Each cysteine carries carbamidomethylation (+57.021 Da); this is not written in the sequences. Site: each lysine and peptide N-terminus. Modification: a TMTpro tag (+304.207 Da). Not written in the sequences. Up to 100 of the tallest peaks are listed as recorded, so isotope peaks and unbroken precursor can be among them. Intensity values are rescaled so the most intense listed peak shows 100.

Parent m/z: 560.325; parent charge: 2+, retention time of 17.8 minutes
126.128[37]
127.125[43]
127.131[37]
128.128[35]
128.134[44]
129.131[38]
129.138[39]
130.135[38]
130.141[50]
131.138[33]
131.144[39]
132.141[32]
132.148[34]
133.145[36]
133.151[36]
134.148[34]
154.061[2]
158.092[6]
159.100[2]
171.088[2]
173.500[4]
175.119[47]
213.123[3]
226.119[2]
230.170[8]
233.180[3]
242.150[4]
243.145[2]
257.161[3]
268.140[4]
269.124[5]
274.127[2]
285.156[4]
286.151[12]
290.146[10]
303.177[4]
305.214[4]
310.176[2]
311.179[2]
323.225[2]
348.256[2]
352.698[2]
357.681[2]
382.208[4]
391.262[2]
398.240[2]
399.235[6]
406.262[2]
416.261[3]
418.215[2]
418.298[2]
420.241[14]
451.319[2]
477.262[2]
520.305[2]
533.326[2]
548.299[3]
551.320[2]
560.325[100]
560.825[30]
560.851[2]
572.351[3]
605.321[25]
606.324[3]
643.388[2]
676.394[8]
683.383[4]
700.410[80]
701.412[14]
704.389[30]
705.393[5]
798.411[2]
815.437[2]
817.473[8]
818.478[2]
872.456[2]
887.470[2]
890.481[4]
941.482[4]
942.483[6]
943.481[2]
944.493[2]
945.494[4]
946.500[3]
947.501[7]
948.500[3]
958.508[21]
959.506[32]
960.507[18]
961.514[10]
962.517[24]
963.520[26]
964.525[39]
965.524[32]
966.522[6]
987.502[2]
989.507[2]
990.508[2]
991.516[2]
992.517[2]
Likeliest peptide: DGAGVIQR (99%)
Modifications: only the fixed ones
Formula: C41[13C]7H83N13[15N]2O15
Calculated mass: 1118.6369 Da
Bonds covered: 7 of 7
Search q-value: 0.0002
Measured neutral mass: 1118.635 Da
Order not shown by the fragments: none
Peak annotations: prec^2 = 560.33, y7 = 700.41, reporter ion = 130.14, y1 = 175.12, reporter ion = 128.13, reporter ion = 127.13, reporter ion = 129.14, reporter ion = 131.14, reporter ion = 129.13, reporter ion = 130.14, reporter ion = 126.13, reporter ion = 127.13, reporter ion = 133.15, reporter ion = 133.15, reporter ion = 128.13, reporter ion = 134.15, reporter ion = 132.15, reporter ion = 131.14, reporter ion = 132.14, prec^2 isotope = 560.83, b5 = 704.39, b4 = 605.32, y7 isotope = 701.41, b1 = 420.24, y2-NH3 = 286.15, a5 = 676.39, b6 = 817.47, y3-NH3 = 399.24, y1-NH3 = 158.09, b5 isotope = 705.39, whole tag = 305.21, internal IQ = 242.15, internal GAGV = 285.16, y2 = 303.18, y7-NH3 = 683.38, b4 isotope = 606.32, b3 = 548.30, y5 = 572.35, y3 = 416.26, b2 = 477.26, b6 isotope = 818.48, a3 = 520.31, internal GVIQ = 398.24, y6 = 643.39, prec-H2O^2 = 551.32

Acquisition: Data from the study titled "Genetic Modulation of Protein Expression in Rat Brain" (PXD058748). The sample material stems from Rattus norvegicus. Sample details: material: whole brain. Enzyme: trypsin. Instrument = Orbitrap Fusion; fragmentation = HCD.